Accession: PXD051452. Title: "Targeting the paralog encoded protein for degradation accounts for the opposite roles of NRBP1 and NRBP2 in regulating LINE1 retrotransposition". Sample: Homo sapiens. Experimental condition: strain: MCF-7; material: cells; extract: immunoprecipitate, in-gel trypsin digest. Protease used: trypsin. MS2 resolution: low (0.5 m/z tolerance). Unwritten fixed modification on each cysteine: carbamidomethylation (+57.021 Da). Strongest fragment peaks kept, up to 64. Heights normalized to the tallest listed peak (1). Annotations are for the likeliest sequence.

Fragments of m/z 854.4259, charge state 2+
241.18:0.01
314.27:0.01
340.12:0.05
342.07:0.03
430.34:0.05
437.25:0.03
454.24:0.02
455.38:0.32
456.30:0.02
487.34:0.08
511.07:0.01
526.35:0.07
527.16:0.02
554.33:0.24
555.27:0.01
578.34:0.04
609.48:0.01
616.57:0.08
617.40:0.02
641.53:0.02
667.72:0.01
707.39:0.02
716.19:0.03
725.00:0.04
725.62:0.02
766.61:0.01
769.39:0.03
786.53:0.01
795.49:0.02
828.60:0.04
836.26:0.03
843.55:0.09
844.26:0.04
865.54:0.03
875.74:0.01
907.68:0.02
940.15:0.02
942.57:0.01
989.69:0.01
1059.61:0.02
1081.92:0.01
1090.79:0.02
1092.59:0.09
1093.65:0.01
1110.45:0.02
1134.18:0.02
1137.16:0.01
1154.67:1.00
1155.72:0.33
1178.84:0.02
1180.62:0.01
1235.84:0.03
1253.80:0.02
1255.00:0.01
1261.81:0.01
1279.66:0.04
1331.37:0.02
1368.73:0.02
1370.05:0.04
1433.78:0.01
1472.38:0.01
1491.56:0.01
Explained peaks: y4 at 430.34 | b4-H2O at 437.25 | b4 at 455.38 | b4 isotope at 456.30 | y5 at 487.34 | a5 at 526.35 | b5 at 554.33 | b5 isotope at 555.27 | y6 at 616.57 | y6 isotope at 617.40 | y14-H2O^2+ at 725.62 | y8 at 843.55 | b8 at 865.54 | b10 at 1092.59 | b10 isotope at 1093.65 | y11 at 1154.67 | y11 isotope at 1155.72 | y12-H2O at 1235.84 | y13 at 1368.73
Leading candidate: [Delta:H(2)C(2)]-VDVDVPDVNIEGPDAK
Chance of being right: 90%
Protein match: Neuroblast differentiation-associated protein AHNAK (AHNAK, Q09666)
Order taken from the database: V1-V3, P6-V8, N9-I10, P13-K16